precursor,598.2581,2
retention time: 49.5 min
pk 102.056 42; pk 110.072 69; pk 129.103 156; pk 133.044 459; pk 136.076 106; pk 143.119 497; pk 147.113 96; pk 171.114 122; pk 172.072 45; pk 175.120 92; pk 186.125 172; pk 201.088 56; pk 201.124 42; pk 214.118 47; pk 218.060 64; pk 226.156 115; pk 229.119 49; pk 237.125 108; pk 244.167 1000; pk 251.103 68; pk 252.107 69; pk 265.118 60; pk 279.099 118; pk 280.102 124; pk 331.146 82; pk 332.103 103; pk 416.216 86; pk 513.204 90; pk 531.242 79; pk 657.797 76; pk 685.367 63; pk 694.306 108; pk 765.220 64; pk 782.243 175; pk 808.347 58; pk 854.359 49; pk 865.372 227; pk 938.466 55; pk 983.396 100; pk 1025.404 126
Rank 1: GLC(cam)GNYN(deam)GDPK
Confidence: secure, 99%
Competing matches: none
PTMs: carbamidomethylation on C3 and deamidation on N7
Formula: C49H74N14O19S
Calculated monoisotopic mass: 1194.4975 Da
Precursor error: +3.4 ppm
Source protein: IgGFc-binding protein (FCGBP, Q9Y6R7)
Peaks accounted for:
mz,ion
129.103,y1-18
133.044,C(cam) immonium
136.076,Y immonium
143.119,a2
147.113,y1
171.114,b2
172.072,internal GN
218.060,internal C(cam)G
226.156,y2-18
244.167,y2
251.103,internal YN(deam)-28
279.099,internal YN(deam)
331.146,b3
332.103,internal C(cam)GN
416.216,y4
513.204,y9^2+
531.242,y5
694.306,y6
808.347,y7
865.372,y8
1025.404,y9

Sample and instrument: The sample derives from Homo sapiens. Recorded for this sample: material: colorectal tissue, microdissected cells (FFPE); clinical group: cancer. Precursors were fragmented using HCD.